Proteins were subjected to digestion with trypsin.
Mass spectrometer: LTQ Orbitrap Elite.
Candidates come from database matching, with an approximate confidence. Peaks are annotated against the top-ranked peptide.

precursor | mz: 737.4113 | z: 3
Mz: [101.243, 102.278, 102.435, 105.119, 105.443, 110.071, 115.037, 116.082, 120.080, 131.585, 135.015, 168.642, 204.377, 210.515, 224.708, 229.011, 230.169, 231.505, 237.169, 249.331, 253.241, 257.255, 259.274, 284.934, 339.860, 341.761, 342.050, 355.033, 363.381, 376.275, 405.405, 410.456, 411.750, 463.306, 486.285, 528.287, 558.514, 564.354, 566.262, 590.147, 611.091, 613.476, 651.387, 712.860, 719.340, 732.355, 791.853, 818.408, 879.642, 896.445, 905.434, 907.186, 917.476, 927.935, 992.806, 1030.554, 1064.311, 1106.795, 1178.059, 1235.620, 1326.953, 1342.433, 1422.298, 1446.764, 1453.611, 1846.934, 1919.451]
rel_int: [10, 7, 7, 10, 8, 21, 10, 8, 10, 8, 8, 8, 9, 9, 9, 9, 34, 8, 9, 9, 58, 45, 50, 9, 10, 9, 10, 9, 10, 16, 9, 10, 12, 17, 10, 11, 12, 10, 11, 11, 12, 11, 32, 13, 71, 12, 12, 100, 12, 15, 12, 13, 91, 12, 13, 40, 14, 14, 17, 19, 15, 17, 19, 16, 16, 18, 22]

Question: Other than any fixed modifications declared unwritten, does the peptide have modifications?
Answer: Yes, the peptide has a TMT 6/10/11-plex tag on the N-terminus and a TMT 6/10/11-plex tag on K17.

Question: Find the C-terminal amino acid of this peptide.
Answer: K, lysine.

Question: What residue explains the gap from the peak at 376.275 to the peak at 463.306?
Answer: That is a gap of 87.031, so it matches serine (S) (residue mass 87.032).

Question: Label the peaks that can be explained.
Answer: 230.169 tag ion; 376.275 y1; 463.306 y2; 564.354 y3; 651.387 y4; 719.340 b5; 818.408 b6; 917.476 b7; 1030.554 b8

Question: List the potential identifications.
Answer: (+229.16)-SSEGEVVLLSDTISTSK(+229.16)
Probability correct: 99%

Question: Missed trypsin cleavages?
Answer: No missed cleavages.

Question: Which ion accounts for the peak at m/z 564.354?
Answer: m/z 564.354 is assigned as y3, that is, the last 3 residues (TSK), charge 1+.

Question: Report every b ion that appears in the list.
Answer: b5, b6, b7 and b8.

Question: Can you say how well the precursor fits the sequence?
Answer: The deviation from the calculated m/z of 737.4104 is +1.2 ppm.